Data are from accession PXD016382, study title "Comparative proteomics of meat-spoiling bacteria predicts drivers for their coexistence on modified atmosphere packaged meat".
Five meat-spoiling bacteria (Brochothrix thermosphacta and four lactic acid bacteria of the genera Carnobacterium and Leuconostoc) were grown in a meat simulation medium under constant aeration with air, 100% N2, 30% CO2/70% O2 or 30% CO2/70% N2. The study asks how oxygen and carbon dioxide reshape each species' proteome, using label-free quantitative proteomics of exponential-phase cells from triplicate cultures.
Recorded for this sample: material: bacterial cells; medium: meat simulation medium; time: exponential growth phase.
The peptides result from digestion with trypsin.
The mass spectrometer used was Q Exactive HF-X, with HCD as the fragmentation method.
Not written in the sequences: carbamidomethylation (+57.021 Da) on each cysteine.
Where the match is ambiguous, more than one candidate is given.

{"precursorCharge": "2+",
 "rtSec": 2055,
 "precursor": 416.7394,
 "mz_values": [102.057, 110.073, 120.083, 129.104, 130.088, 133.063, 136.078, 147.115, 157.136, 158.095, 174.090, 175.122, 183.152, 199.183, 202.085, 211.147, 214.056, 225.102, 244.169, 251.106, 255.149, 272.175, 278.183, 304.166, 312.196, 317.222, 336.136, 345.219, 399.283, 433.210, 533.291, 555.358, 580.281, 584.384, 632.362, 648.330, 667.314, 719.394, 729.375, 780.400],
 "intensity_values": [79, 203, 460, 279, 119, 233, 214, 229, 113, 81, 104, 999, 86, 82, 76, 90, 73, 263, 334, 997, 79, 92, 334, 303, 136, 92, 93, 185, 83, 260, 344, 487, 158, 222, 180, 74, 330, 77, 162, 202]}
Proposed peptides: {"TM[+15.9949]GPIGLK": "90%"}
Formula: C36H65N9O11S
Calculated mass: 831.4524 Da
Error: +14.2 ppm
Bond coverage: 3 of 7
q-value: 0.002
Protein match: Probable glycine dehydrogenase (decarboxylating) subunit 2 (gcvPB, A0A2X0QD22)
Residues: 343-350
Residues the ladder does not order: T1-M2, G3-I5, G6-L7
Matched peaks: 130.09: y1-NH3; 147.12: y1; 317.22: y3; 584.38: y6